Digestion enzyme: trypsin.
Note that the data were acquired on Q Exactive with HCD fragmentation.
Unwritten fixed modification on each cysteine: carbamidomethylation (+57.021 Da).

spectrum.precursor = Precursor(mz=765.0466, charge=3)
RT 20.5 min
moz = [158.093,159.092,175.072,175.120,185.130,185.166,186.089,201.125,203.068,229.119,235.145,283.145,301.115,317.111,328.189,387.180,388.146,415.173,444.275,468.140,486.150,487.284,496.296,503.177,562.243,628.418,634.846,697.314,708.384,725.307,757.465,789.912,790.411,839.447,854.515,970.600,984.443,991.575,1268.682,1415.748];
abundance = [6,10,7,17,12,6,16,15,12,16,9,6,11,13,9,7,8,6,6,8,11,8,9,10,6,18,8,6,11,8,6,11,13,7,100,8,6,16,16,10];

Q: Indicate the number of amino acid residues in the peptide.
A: Residues: 21.

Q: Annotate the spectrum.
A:
175.120	y1
628.418	y6
757.465	y7
854.515	y8
991.575	y9
496.296	y9++
1268.682	y12
634.846	y12++
1415.748	y13
708.384	y13++
789.912	y14++
839.447	y15++
203.068	b2
317.111	b3
388.146	b4
503.177	b5
158.093	y1-NH3
487.284	y9-H2O++
486.150	b5-NH3
697.314	b7-H2O
175.072	a2
186.089	int. NA
201.125	int. DI-CO
229.119	int. DI
301.115	int. DNA
328.189	int. DIV
415.173	int. GGYH
790.411	y14++ 13C

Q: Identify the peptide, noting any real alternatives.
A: SDNADIVYFGGYHPEAGLLVR
Assignment confidence: 0.99
Alternative assignments: -

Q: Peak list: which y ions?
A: y1, y6, y7, y8, y9, y12, y13, y14 and y15.

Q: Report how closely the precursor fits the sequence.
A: The m/z calculates to 765.0464, so the error is +0.2 ppm.